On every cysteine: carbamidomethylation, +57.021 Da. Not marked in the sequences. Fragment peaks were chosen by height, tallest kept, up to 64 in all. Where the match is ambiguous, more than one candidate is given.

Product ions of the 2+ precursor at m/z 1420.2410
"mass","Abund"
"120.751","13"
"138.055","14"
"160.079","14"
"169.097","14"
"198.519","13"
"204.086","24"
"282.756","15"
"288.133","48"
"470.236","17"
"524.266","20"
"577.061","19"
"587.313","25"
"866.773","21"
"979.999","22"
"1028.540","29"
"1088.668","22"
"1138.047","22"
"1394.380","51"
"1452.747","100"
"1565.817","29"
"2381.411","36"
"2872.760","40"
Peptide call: TWVTLSDEQTILPLVDEALQHTTTK, tentative, 60%
Neutral mass: 2838.467 Da
Peak identities: 288.13 -> b2, 470.24 -> b4-H2O, 587.31 -> y5, 1028.54 -> y9, 1452.75 -> y13

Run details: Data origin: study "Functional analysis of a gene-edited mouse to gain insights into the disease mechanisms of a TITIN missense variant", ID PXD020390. The sample was obtained from Mus musculus. Conditions of this sample: material: heart. Proteins were cut into peptides with trypsin. Instrument used: Q Exactive.